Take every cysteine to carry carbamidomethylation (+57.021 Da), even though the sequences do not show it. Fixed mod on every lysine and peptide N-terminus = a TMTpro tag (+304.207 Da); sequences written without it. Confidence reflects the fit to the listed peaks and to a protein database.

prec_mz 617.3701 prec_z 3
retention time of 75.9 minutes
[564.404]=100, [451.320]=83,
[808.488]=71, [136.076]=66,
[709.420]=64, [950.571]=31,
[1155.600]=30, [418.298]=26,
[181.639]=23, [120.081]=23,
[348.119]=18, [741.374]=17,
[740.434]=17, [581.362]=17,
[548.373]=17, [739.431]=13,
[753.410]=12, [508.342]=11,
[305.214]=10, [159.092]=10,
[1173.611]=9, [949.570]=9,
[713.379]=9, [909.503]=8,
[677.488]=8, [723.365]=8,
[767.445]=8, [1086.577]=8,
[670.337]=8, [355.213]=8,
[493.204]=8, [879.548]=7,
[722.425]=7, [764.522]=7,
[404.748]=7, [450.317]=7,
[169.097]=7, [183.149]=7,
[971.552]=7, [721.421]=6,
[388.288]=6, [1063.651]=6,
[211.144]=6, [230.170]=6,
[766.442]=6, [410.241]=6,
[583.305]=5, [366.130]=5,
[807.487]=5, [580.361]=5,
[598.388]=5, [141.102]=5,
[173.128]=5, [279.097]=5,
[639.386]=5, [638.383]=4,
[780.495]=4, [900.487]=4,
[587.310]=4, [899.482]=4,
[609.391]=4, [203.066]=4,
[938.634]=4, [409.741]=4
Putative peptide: IYQVYDSILK, confident
Modifications: only the fixed ones
Formula: C75[13C]14H142N14[15N]4O23
Monoisotopic mass: 1849.0846 Da
Share of listed intensity explained: 59%
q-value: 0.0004
From protein: AP-2 complex subunit beta (Ap2b1, Q9DBG3)
Location: 927-936
Taxon: Mus musculus
Observed mass: 1849.088 Da
Specificity: one end was not made by the enzyme
Identified fragments: 136.076 Y immonium, 203.066 int. DS, 279.097 int. YD, 305.214 cleaved tag, 348.119 int. YDS-H2O, 366.130 int. YDS, 418.298 b1, 451.320 y1, 564.404 y2, 581.362 b2, 677.488 y3, 709.420 b3, 764.522 y4, 780.495 a4, 808.488 b4, 879.548 y5, 971.552 b5, 1086.577 b6, 1155.600 b7-H2O, 1173.611 b7

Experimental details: Biological source: Mus musculus. Recorded for this sample: extract: streptavidin-enriched biotinylated proteins; fraction: fraction 8. Enzyme used for proteolysis: trypsin. Tandem mass spectra were obtained by HCD.